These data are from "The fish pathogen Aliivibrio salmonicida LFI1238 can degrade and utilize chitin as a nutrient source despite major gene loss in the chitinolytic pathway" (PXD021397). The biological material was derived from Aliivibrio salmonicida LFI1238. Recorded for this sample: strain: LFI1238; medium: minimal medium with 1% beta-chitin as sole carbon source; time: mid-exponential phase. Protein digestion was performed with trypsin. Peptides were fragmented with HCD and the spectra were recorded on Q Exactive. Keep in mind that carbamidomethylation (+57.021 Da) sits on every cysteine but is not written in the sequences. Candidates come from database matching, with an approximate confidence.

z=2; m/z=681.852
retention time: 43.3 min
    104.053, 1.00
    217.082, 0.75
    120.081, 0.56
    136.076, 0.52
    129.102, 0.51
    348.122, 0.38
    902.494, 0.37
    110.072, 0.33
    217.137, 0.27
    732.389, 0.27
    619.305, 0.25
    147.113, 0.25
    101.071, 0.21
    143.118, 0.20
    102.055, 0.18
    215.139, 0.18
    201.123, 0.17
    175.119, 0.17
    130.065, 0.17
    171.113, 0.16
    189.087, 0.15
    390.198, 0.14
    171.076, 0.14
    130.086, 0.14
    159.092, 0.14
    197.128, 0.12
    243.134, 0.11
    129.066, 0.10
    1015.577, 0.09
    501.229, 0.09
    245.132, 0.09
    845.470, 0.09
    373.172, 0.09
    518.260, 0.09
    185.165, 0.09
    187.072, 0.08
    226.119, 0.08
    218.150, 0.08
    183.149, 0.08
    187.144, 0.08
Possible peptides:
1. TDMLGLLTQQDK - 0.99
Calculated mass: 1361.6861 Da
Intensity explained: 66%
Bonds covered: 9 of 11
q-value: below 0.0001
Protein: Phosphate transport regulator (VSAL_I2681, B6EM02)
Location: 83-94
Organism: Aliivibrio salmonicida
Order not shown by the fragments: T1-D2, Q10-D11
Peak labels:
ion	m/z
y1	147.113
y3	390.198
y4	518.260
y5	619.305
y6	732.389
y7	845.470
y8	902.494
y9	1015.577
b2	217.082
b3	348.122
y1-H2O	129.102
y1-NH3	130.086
y3-NH3	373.172
y4-NH3	501.229
a2	189.087
internal LG-CO	143.118
internal LG	171.113
internal LT-CO	187.144
internal LT-H2O	197.128
internal LT	215.139
internal ML-CO	217.137
internal ML	245.132
imm Q	101.071
imm M	104.053